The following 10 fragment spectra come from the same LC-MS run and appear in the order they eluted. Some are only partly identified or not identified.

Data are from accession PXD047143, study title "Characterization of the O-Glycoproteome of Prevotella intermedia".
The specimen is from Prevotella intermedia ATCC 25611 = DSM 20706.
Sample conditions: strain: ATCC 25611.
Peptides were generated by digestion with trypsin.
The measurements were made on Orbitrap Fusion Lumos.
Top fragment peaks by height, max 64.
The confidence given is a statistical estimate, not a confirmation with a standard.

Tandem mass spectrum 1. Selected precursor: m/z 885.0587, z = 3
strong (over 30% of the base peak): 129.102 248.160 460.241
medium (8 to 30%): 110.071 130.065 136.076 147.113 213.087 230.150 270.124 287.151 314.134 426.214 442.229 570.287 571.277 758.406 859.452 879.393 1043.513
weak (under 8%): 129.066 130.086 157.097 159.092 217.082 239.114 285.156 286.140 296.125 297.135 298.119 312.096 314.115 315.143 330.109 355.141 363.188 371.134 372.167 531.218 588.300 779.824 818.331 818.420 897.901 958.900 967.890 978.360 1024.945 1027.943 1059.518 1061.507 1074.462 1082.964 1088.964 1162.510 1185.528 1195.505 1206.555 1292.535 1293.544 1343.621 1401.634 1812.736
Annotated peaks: 147.113 (y1 +K), 248.160 (y2 +T), 363.188 (y3 +D), 460.241 (y4 +P), 588.300 (y5 +Q), 758.406 (y7 +GL), 859.452 (y8 +T), 1206.555 (y10 +EW(diox)), 1343.621 (y11 +H), 1027.943 (y17++), 315.143 (b2 +QW), 372.167 (b3 +G), 129.102 (y1-H2O), 130.086 (y1-NH3), 230.150 (y2-H2O), 442.229 (y4-H2O), 570.287 (y5-H2O), 571.277 (y5-NH3), 286.140 (y5-NH3++), 1059.518 (y9-H2O), 1082.964 (y18-H2O++), 297.135 (b2-H2O), 298.119 (b2-NH3), 355.141 (b3-NH3), 1292.535 (b11-H2O), 779.824 (b13-H2O++), 967.890 (b16-H2O++), 1088.964 (b18-NH3++), 287.151 (a2), 157.097 (internal-GV), 213.087 (internal-PD), 217.082 (internal-DT), 239.114 (internal-TH), 285.156 (internal-GVQ), 296.125 (internal-PDT-H2O), 314.134 (internal-PDT), 531.218 (internal-EYTH), 110.071 (immonium H), 136.076 (immonium Y), 159.092 (immonium W), 1293.544 (b11-H2O 13C)
Leading candidate: QWGVQC(cam)TGEYTHEW(diox)TGLQPDTK, 90%

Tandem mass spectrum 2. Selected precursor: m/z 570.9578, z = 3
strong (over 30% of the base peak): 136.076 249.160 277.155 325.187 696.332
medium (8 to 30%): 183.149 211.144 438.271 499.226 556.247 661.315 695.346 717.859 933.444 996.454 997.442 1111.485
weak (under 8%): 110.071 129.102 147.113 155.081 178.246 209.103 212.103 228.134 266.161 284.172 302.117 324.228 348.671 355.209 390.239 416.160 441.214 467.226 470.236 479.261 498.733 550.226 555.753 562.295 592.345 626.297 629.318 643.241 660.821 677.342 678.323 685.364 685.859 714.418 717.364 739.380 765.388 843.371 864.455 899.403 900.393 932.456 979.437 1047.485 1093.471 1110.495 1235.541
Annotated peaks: 147.113 (y1 +K), 284.172 (y2 +H), 355.209 (y3 +A), 470.236 (y4 +D), 696.332 (y6 +PQ(deam)), 348.671 (y6++), 843.371 (y7 +M(ox)), 900.393 (y8 +G), 997.442 (y9 +P), 499.226 (y9++), 1111.485 (y10 +N), 556.247 (y10++), 661.315 (y12++ +PI), 441.214 (y12+++), 717.859 (y13++ +L), 277.155 (b2 +YI), 390.239 (b3 +L), 714.418 (b6 +PIN), 129.102 (y1-H2O), 266.161 (y2-H2O), 678.323 (y6-H2O), 933.444 (y9-CH4SO), 979.437 (y9-H2O), 467.226 (y9-CH4SO++), 1047.485 (y10-CH4SO), 1093.471 (y10-H2O), 629.318 (y12-CH4SO++), 685.859 (y13-CH4SO++), 765.388 (y14-H2O++), 249.160 (a2), 155.081 (internal-PG), 183.149 (internal-LP-CO), 209.103 (internal-AH), 211.144 (internal-LP), 212.103 (internal-NP), 228.134 (internal-IN), 302.117 (internal-PGM(ox)), 324.228 (internal-ILP), 325.187 (internal-PIN), 416.160 (internal-NPGM(ox)), 438.271 (internal-LPIN), 479.261 (internal-PINPG), 550.226 (internal-PQ(deam)DAH), 626.297 (internal-PINPGM(ox)), 643.241 (internal-PGM(ox)PQ(deam)D), 110.071 (immonium H), 136.076 (immonium Y)
Leading candidate: YILPINPGM(ox)PQ(deam)DAHK, 95%

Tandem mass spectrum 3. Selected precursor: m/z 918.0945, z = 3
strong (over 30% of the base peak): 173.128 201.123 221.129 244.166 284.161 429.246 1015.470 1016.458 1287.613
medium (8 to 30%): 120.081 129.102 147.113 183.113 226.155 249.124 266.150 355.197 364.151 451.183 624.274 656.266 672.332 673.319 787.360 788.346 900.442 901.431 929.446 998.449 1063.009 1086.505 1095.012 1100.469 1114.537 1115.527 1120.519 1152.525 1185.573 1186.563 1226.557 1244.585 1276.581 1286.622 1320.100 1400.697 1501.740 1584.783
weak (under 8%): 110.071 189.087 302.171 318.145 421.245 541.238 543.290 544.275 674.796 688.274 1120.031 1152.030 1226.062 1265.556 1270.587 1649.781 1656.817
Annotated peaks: 147.113 (y1 +K), 244.166 (y2 +P), 429.246 (y4 +GQ), 544.275 (y5 +N(deam)), 673.319 (y6 +E), 788.346 (y7 +D), 901.431 (y8 +L), 1016.458 (y9 +D), 1115.527 (y10 +V), 1186.563 (y11 +A), 1287.613 (y12 +T), 1400.697 (y13 +L), 1501.740 (y14 +T), 1095.012 (y21++), 1152.525 (y22++ +D), 1226.062 (y23++ +F), 1276.581 (y24++ +T), 1320.100 (y25++ +S), 201.123 (b2 +IS), 302.171 (b3 +T), 129.102 (y1-H2O), 226.155 (y2-H2O), 355.197 (y3-NH3), 998.449 (y9-H2O), 1270.587 (y12-NH3), 1584.783 (y15-CH4SO), 1063.009 (y21-CH4SO++), 1120.519 (y22-CH4SO++), 1244.585 (y24-CH4SO++), 183.113 (b2-H2O), 284.161 (b3-H2O), 173.128 (a2), 189.087 (internal-ST), 221.129 (internal-TF-CO), 249.124 (internal-TF), 364.151 (internal-TFD), 451.183 (internal-STFD), 110.071 (immonium H), 120.081 (immonium F), 1226.557 (y23++ 13C)
Leading candidate: ISTFDSGSTHAM(ox)TLTAVDLDEN(deam)GQPK, 90%

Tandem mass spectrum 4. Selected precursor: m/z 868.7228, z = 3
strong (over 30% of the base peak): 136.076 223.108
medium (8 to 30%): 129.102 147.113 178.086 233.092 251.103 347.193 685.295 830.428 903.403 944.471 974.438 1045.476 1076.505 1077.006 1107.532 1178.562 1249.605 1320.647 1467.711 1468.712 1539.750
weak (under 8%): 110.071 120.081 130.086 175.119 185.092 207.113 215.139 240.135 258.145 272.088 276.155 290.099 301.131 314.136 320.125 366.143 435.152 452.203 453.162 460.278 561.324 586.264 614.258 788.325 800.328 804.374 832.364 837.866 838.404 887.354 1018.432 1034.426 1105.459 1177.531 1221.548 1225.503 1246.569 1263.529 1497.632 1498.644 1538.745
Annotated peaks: 147.113 (y1 +K), 276.155 (y2 +E), 347.193 (y3 +A), 460.278 (y4 +I), 561.324 (y5 +T), 830.428 (y8 +D(-h2o)AT), 944.471 (y9 +N), 1107.532 (y10 +Y), 1178.562 (y11 +A), 1249.605 (y12 +A), 1320.647 (y13 +A), 1467.711 (y14 +F), 1538.745 (y15 +A), 838.404 (y16++ +H), 1076.505 (y20++), 1177.531 (y22++ +SD), 251.103 (b2 +YS), 453.162 (b4 +SD), 1497.632 (b14), 129.102 (y1-H2O), 130.086 (y1-NH3), 258.145 (y2-H2O), 233.092 (b2-H2O), 320.125 (b3-H2O), 435.152 (b4-H2O), 223.108 (a2), 185.092 (internal-PS), 215.139 (internal-TI), 272.088 (internal-SSD-H2O), 290.099 (internal-SSD), 301.131 (internal-YH), 314.136 (internal-PSE), 614.258 (internal-PSEYH), 685.295 (internal-PSEYHA), 110.071 (immonium H), 120.081 (immonium F), 136.076 (immonium Y), 1077.006 (y20++ 13C), 1468.712 (y14 13C), 1498.644 (b14 13C), 1539.750 (y15 13C)
Leading candidate: YSSDPSEYHAFAAAYND(-h2o)ATTIAEK, 65%; else YSSDPSEYHAFAAAYNDAT(-h2o)TIAEK, 20%

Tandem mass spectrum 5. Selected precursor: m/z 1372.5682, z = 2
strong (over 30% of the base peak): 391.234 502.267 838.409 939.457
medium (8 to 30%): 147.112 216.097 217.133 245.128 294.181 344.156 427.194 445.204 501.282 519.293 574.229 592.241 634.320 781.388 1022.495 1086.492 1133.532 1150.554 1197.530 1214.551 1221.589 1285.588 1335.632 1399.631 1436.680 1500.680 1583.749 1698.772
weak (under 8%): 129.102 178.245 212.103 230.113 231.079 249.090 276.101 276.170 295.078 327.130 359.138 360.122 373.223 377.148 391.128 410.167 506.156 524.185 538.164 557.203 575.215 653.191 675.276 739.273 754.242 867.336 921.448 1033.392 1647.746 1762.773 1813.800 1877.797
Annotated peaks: 147.112 (y1 +K), 294.181 (y2 +F), 391.234 (y3 +P), 519.293 (y4 +Q), 634.320 (y5 +D), 781.388 (y6 +F), 838.409 (y7 +G), 939.457 (y8 +T), 1086.492 (y9 +M(ox)), 1214.551 (y10 +Q), 1285.588 (y11 +A), 1399.631 (y12 +N), 1500.680 (y13 +T), 1647.746 (y14 +F), 1762.773 (y15 +D), 1877.797 (y16 +D), 216.097 (b2 +TN), 344.156 (b3 +Q), 445.204 (b4 +T), 739.273 (b6 +MM(diox)), 867.336 (b7 +Q), 129.102 (y1-H2O), 276.170 (y2-H2O), 373.223 (y3-H2O), 501.282 (y4-H2O), 502.267 (y4-NH3), 921.448 (y8-H2O), 1022.495 (y9-CH4SO), 1150.554 (y10-CH4SO), 1197.530 (y10-NH3), 1221.589 (y11-CH4SO), 1335.632 (y12-CH4SO), 1436.680 (y13-CH4SO), 1583.749 (y14-CH4SO), 1698.772 (y15-CH4SO), 1813.800 (y16-CH4SO), 327.130 (b3-NH3), 427.194 (b4-H2O), 212.103 (internal-QT-H2O), 217.133 (internal-PF-CO), 230.113 (internal-QT), 231.079 (internal-M(ox)T-H2O), 245.128 (internal-PF), 249.090 (internal-M(ox)T), 276.101 (internal-QM(ox)), 295.078 (internal-MM(diox)), 359.138 (internal-QM(ox)T-H2O), 377.148 (internal-QM(ox)T), 524.185 (internal-QTMM(diox)), 538.164 (internal-MM(diox)QD)
Leading candidate: TNQTMM(diox)QDDFTNAQM(ox)TGFDQPFK, 60%; else TNQTM(diox)MQDDFTNAQM(ox)TGFDQPFK, 30%

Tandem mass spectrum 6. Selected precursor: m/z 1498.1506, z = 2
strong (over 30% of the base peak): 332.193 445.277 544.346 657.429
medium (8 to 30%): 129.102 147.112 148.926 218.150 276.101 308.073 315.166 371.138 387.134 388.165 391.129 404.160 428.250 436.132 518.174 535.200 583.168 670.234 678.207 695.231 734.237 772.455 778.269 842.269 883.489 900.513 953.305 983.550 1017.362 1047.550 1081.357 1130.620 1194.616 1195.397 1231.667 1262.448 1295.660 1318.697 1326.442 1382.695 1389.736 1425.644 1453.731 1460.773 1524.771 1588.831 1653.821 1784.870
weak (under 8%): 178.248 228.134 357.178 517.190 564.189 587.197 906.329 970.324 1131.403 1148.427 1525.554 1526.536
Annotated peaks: 147.112 (y1 +K), 218.150 (y2 +A), 332.193 (y3 +N), 445.277 (y4 +L), 544.346 (y5 +V), 657.429 (y6 +L), 772.455 (y7 +D), 900.513 (y8 +Q), 1047.550 (y9 +M(ox)), 1194.616 (y10 +F), 1295.660 (y11 +T), 1382.695 (y12 +S), 1453.731 (y13 +A), 1524.771 (y14 +A), 388.165 (b3 +QMQ), 842.269 (b6 +M(diox)C(cam)M), 970.324 (b7 +Q), 129.102 (y1-H2O), 315.166 (y3-NH3), 428.250 (y4-NH3), 883.489 (y8-NH3), 983.550 (y9-CH4SO), 1130.620 (y10-CH4SO), 1231.667 (y11-CH4SO), 1318.697 (y12-CH4SO), 1389.736 (y13-CH4SO), 1460.773 (y14-CH4SO), 1588.831 (y15-CH4SO), 371.138 (b3-NH3), 953.305 (b7-NH3), 1081.357 (b8-NH3), 1195.397 (b9-NH3), 1326.442 (b10-NH3), 228.134 (internal-LN), 276.101 (internal-M(ox)Q), 357.178 (internal-QDL), 391.129 (internal-M(ox)QD), 583.168 (internal-MQM(diox)C(cam))
Leading candidate: QMQM(diox)C(cam)MQQNMQAASTFM(ox)QDLVLNAK, 50%; else QMQMC(cam)M(diox)QQNMQAASTFM(ox)QDLVLNAK, 40%

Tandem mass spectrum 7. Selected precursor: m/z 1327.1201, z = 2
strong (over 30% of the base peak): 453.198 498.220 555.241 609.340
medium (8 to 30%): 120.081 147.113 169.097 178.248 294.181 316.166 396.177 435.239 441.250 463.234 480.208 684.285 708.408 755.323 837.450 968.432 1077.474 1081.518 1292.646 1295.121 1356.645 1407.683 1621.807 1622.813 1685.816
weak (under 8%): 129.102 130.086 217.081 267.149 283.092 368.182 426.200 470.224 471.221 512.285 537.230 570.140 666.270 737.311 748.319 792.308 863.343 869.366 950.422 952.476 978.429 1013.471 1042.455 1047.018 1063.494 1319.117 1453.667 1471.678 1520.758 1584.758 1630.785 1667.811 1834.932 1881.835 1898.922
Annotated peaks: 147.113 (y1 +K), 294.181 (y2 +F), 441.250 (y3 +F), 512.285 (y4 +A), 609.340 (y5 +P), 708.408 (y6 +V), 837.450 (y7 +E), 952.476 (y8 +D), 1081.518 (y9 +E), 1356.645 (y11 +M(ox)K), 1471.678 (y12 +D), 1584.758 (y13 +L), 1685.816 (y14 +T), 1898.922 (y16 +NV), 217.081 (b2 +SE), 498.220 (b5 +LGE(-h2o)), 555.241 (b6 +G), 684.285 (b7 +E), 755.323 (b8 +A), 869.366 (b9 +N), 968.432 (b10 +V), 129.102 (y1-H2O), 130.086 (y1-NH3), 1292.646 (y11-CH4SO), 1407.683 (y12-CH4SO), 1453.667 (y12-H2O), 1520.758 (y13-CH4SO), 1621.807 (y14-CH4SO), 1667.811 (y14-H2O), 1834.932 (y16-CH4SO), 480.208 (b5-H2O), 537.230 (b6-H2O), 666.270 (b7-H2O), 737.311 (b8-H2O), 950.422 (b10-H2O), 1881.835 (b18-CH4SO), 470.224 (a5), 1295.121 (precursor-CH4SO++), 169.097 (internal-PA), 316.166 (internal-PAF), 463.234 (internal-PAFF), 120.081 (immonium F), 1622.813 (y14-CH4SO 13C)
Leading candidate: SELGE(-h2o)GEANVTLDM(ox)KEDEVPAFFK, 70%; else S(-h2o)ELGEGEANVTLDM(ox)KEDEVPAFFK, 10%; else SE(-h2o)LGEGEANVTLDM(ox)KEDEVPAFFK, 10%

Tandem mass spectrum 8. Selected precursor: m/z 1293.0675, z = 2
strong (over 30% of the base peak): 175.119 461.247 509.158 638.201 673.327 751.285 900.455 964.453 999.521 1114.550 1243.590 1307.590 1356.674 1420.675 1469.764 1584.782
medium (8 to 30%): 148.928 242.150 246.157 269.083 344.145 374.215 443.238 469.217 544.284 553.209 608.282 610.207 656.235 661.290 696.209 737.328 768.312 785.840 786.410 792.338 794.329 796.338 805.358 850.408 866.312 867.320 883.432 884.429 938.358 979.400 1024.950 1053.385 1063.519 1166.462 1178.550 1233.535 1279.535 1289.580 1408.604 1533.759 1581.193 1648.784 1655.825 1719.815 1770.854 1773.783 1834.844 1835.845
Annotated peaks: 175.119 (y1 +R), 246.157 (y2 +A), 374.215 (y3 +Q), 461.247 (y4 +S), 608.282 (y5 +M(ox)), 737.328 (y6 +E), 850.408 (y7 +I), 964.453 (y8 +N), 1063.519 (y9 +V), 1178.550 (y10 +D), 1307.590 (y11 +E), 1420.675 (y12 +I), 1533.759 (y13 +L), 1648.784 (y14 +D), 1719.815 (y15 +A), 1834.844 (y16 +D), 242.150 (b2 +LQ), 509.158 (b4 +VD(fe)), 638.201 (b5 +E), 751.285 (b6 +L), 866.312 (b7 +D), 443.238 (y4-H2O), 544.284 (y5-CH4SO), 673.327 (y6-CH4SO), 786.410 (y7-CH4SO), 900.455 (y8-CH4SO), 999.521 (y9-CH4SO), 1114.550 (y10-CH4SO), 1243.590 (y11-CH4SO), 1289.580 (y11-H2O), 1356.674 (y12-CH4SO), 1469.764 (y13-CH4SO), 1584.782 (y14-CH4SO), 1655.825 (y15-CH4SO), 1770.854 (y16-CH4SO), 610.207 (a5), 344.145 (internal-EDV), 1835.845 (y16 13C)
Leading candidate: LQVDELDADLIEDVNIEM(ox)SQAR and an iron(III) ion in place of three protons (+52.911 Da), position not fixed by the fragments, 90%

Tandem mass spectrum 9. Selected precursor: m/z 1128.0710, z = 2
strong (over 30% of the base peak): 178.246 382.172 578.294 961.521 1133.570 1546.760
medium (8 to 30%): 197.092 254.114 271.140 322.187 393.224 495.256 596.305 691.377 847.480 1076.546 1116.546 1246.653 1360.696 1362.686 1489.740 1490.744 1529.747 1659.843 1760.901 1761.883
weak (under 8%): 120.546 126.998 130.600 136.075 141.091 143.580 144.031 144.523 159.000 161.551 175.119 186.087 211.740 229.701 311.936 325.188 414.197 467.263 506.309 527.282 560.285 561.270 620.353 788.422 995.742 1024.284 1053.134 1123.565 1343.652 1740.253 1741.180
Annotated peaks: 175.119 (y1 +R), 322.187 (y2 +F), 393.224 (y3 +A), 506.309 (y4 +I), 620.353 (y5 +N), 847.480 (y8 +GGL), 961.521 (y9 +N), 1076.546 (y10 +D), 1133.570 (y11 +G), 1246.653 (y12 +I), 1360.696 (y13 +N), 1489.740 (y14 +E), 1546.760 (y15 +G), 1659.843 (y16 +L), 1760.901 (y17 +T), 197.092 (b2 +VN(-nh3)), 254.114 (b3 +G), 382.172 (b4 +Q), 495.256 (b5 +L), 596.305 (b6 +T), 1116.546 (y11-NH3), 1529.747 (y15-NH3), 578.294 (b6-H2O), 691.377 (b7-H2O), 467.263 (a5), 186.087 (internal-GQ), 414.197 (internal-LGEN), 1490.744 (y14 13C)
Leading candidate: VN(-nh3)GQLTLGENIGDNGGLNIAFR, 65%; else VNGQ(-nh3)LTLGENIGDNGGLNIAFR, 5%

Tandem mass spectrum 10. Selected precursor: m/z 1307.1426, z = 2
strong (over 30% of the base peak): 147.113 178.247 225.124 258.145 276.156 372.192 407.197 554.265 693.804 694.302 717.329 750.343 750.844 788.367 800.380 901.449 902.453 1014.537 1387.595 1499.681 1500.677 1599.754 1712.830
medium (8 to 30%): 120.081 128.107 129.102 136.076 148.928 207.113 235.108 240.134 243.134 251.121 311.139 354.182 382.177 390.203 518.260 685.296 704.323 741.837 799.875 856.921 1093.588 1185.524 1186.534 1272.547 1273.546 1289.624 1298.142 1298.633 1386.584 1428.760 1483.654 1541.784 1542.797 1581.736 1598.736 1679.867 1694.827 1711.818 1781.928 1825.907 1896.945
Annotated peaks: none made
Leading candidate: not identified